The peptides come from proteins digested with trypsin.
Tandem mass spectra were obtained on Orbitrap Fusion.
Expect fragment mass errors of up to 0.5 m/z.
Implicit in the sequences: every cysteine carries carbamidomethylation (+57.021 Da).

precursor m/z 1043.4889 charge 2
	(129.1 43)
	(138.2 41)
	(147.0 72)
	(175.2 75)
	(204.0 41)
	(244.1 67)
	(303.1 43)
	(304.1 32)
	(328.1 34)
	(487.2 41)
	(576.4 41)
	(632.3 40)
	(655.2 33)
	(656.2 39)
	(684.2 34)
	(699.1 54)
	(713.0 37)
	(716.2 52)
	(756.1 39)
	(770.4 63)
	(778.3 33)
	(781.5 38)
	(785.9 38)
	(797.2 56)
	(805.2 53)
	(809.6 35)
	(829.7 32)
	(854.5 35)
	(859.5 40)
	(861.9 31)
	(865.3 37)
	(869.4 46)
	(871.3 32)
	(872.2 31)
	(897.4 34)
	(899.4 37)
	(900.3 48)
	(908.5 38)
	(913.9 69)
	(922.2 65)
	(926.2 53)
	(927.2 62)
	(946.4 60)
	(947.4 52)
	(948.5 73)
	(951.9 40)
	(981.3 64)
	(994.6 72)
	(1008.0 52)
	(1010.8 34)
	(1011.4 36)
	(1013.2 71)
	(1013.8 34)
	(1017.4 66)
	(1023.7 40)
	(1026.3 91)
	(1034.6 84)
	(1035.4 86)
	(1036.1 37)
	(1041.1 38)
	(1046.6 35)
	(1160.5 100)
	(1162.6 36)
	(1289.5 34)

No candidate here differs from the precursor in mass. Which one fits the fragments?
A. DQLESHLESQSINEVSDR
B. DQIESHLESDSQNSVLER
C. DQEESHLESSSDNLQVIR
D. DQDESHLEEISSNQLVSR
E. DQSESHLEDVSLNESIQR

DQSESHLEDVSLNESIQR (E). Matched b and y ions per candidate: 7 for A, 8 for B, 5 for C, 5 for D and 14 for E.

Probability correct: 99%
Identified fragments:
175.2,y1
632.3,y5
859.5,y7
946.4,y8
1160.5,y10
1289.5,y11
770.4,y13++
922.2,y16++
244.1,b2
684.2,b6
797.2,b7
926.2,b8
303.1,y2 or a3
1034.6,parent-H2O++